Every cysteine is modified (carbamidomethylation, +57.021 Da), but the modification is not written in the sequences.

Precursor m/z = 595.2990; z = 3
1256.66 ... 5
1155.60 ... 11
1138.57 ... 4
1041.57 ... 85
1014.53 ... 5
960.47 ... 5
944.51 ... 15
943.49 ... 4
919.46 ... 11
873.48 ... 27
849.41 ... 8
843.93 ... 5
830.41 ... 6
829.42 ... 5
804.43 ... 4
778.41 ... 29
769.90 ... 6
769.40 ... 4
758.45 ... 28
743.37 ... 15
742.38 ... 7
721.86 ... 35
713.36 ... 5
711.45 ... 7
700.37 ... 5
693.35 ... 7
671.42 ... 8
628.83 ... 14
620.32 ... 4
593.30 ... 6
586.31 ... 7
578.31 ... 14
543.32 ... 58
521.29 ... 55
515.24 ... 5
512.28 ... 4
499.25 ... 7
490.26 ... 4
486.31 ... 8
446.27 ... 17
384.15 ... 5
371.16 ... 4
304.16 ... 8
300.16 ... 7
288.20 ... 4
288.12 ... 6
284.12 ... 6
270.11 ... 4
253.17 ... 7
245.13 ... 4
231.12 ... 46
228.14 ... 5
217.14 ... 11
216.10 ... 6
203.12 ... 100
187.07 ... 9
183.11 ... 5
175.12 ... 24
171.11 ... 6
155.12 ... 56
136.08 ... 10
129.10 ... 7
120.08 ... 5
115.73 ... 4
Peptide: unknown
Observed mass: 1782.875 Da

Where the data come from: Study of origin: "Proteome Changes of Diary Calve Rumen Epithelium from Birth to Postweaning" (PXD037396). Taxonomy: Bos taurus. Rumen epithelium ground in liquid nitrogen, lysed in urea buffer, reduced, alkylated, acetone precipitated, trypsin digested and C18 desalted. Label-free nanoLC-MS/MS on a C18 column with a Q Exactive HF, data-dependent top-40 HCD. The sample: strain: Holstein; material: rumen epithelium. Digestion protease: trypsin. The fragmentation method was HCD, and the measurements were made on Q Exactive HF.